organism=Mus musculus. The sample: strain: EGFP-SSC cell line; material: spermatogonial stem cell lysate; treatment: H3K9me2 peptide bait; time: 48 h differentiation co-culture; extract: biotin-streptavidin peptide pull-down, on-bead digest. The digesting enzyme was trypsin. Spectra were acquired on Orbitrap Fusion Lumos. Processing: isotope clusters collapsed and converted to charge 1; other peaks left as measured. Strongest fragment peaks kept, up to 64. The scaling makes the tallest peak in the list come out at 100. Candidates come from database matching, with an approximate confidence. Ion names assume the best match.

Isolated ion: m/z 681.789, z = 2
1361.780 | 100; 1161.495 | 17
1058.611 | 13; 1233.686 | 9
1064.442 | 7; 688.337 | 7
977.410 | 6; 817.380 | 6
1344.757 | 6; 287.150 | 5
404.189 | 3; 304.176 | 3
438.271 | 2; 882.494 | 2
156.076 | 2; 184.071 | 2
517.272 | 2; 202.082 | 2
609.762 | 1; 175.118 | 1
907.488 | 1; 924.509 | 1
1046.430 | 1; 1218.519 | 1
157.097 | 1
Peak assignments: 175.12 (y1 +R), 404.19 (y4 +GGD), 517.27 (y5 +L), 688.34 (y7 +GN), 817.38 (y8 +E), 977.41 (y9 +C[Carbamidomethyl]), 1064.44 (y10 +S), 1161.50 (y11 +P), 1218.52 (y12 +G), 609.76 (y12^2), 202.08 (b2 +[Carbamidomethyl]-SG), 1046.43 (y10-18), 184.07 (b2-18)
Matches:
#1 [Carbamidomethyl]-SGPSC[Carbamidomethyl]EGNLGGDR (probable, 85%)
Monoisotopic mass: 1361.5630 Da
Intensity explained: 28%
Bonds covered: 9 of 12
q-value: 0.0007
Neutral mass: 1361.563 Da
Stretches of unproven order: G7-N8, G10-D12